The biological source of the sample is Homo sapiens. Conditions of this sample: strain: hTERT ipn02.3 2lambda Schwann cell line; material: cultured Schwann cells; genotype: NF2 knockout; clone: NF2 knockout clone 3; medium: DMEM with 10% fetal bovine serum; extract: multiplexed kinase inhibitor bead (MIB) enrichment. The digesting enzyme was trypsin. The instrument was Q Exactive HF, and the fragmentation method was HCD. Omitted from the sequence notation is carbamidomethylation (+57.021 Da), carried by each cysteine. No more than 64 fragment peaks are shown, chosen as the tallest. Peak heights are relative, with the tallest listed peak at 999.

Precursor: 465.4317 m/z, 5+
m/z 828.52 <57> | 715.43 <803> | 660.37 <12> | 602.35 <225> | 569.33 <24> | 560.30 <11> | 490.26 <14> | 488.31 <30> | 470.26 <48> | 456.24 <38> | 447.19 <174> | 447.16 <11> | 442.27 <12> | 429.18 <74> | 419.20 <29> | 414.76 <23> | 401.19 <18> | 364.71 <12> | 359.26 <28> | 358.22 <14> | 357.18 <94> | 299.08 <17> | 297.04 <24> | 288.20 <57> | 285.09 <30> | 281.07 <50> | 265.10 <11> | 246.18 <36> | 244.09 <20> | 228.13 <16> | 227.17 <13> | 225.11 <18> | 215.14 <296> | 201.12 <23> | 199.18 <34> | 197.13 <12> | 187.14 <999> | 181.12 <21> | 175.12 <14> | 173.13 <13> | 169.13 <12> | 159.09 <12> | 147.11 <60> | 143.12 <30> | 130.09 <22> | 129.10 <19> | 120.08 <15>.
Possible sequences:
#1 PFHSPDLSWHPPHQGLSDIR: 75%
#2 anything else: 25%
Observed mass: 2322.122 Da
Matched peaks:
  120.08 Imm-F
  159.09 Imm-W
  175.12 y1
  288.20 y2
  490.26 y4
  560.30 y10^2
  660.37 y6